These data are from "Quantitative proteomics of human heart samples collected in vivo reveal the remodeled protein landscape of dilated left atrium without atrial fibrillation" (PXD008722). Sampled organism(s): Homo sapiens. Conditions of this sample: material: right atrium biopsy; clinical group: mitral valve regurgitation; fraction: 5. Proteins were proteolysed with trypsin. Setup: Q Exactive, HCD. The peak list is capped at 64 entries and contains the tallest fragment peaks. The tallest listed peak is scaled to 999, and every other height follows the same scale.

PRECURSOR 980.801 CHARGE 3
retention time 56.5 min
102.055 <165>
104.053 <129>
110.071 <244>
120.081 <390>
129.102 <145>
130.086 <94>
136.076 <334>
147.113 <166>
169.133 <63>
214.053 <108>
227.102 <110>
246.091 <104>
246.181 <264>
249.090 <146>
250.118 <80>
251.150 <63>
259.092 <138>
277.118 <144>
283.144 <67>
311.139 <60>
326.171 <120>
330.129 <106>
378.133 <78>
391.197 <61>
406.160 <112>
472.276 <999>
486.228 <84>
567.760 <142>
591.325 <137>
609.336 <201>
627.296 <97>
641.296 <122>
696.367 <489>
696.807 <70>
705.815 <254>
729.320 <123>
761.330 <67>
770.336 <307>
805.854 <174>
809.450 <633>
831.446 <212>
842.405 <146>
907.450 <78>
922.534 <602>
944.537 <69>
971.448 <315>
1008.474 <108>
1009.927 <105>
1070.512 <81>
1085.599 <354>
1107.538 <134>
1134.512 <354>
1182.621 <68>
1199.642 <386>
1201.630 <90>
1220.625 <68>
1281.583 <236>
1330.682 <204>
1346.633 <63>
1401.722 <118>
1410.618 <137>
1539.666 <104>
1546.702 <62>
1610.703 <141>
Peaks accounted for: y1 +K 147.113; y2 +V 246.181; y4 +PE 472.276; y5 +H 609.336; y6 +S 696.367; y7 +L 809.450; y8 +L 922.534; y9 +Y 1085.599; y10 +N 1199.642; y11 +M 1330.682; y12 +A 1401.722; b2 +TM[Oxidation] 249.090; b3 +E 378.133; b6 +TLH 729.320; b7 +L 842.405; b8 +E 971.448; b8^2+ 486.228; b9 +Y 1134.512; b9^2+ 567.760; b10 +F 1281.583; b10^2+ 641.296; b11 +E 1410.618; b11^2+ 705.815; b12 +E 1539.666; b12^2+ 770.336; b13 +A 1610.703; b13^2+ 805.854; b16^2+ +MNY 1009.927; y1-H2O 129.102; y1-NH3 130.086; y5-H2O 591.325; y10-NH3 1182.621; b8-CH4SO 907.450; b9-CH4SO 1070.512; b11-CH4SO 1346.633; b11-H2O^2+ 696.807; b12-H2O^2+ 761.330; b13-CH4SO 1546.702; int PE 227.102; int MN 246.091; int LH 251.150; int EE 259.092; int FE 277.118; int YF-CO 283.144; int YF 311.139; int PEV 326.171; int EEA 330.129; int NYL 391.197; int FEE 406.160; imm(E) 102.055; imm(M) 104.053; imm(H) 110.071; imm(F) 120.081; imm(Y) 136.076
Best candidate: TM[Oxidation]ETLHLEYFEEAMNYLLSHPEVK, 0.99
Mods: oxidation on M2
Share of listed intensity explained: 91%
Backbone bonds with an ion: 19 of 23
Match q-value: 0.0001
Protein match: Acyl-coenzyme A thioesterase 2, mitochondrial (ACOT2, P49753)
Residues: 261-284
Observed mass: 2939.381 Da
Order taken from the database: T1-M2, T4-H6, P21-E22